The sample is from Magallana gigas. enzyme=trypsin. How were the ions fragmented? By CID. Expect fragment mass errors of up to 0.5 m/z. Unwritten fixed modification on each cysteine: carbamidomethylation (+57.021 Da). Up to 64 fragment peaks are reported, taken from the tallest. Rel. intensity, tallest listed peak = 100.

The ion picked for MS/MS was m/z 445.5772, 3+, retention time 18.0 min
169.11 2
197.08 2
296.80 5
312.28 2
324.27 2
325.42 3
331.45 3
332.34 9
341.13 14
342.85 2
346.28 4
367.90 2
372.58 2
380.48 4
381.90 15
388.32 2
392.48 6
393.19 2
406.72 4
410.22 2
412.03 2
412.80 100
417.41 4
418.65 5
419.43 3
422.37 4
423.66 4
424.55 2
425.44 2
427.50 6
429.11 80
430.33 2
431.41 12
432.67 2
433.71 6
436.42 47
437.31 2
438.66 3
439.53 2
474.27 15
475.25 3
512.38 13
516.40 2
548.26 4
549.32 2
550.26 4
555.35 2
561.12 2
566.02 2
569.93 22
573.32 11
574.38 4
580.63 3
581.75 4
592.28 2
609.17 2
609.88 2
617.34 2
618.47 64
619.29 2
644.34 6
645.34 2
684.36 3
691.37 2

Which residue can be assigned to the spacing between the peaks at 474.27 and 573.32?
The gap comes to 99.05. The residue that fits is valine (V), residue mass 99.07.

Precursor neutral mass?
It comes to 1333.710 Da, via (m/z − 1.00728) × 3.

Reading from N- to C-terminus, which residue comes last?
Arginine (R).

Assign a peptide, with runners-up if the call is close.
VPDKGGHAVGLER - 99%

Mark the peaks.
y12+++ 412.80, y12++ 618.47, y11++ 569.93, b8++ 381.90, y4 474.27, y10++ 512.38, b9++ 431.41, y5 573.32, y6 644.34, b7++ 346.28, y5 13C 574.38, y4 13C 475.25, y6 13C 645.34